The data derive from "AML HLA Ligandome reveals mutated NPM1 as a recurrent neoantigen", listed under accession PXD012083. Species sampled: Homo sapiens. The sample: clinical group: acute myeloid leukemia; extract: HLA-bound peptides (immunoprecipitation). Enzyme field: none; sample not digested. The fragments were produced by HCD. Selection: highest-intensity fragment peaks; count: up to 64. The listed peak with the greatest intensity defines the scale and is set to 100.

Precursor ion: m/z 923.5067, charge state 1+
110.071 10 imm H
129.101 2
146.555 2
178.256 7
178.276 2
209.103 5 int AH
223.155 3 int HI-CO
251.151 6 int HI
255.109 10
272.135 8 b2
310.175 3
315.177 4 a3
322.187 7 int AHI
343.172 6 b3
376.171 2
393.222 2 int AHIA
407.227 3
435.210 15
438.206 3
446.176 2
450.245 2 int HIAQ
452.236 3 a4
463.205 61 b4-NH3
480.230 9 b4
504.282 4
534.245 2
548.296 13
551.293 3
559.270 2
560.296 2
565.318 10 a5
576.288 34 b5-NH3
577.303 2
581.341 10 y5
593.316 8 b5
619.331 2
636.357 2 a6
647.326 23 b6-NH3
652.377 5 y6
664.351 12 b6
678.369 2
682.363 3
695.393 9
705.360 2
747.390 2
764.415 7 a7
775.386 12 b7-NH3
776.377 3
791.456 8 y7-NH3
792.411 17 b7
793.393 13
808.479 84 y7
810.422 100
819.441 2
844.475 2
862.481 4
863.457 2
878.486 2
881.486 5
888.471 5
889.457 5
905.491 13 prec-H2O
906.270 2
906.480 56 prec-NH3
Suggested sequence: DRAHIAQL 0.99
Elemental formula: C39H66N14O12; Calculated monoisotopic mass: 922.4985 Da; Mass error: +1.0 ppm; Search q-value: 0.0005; Order not fixed by the main ion series: none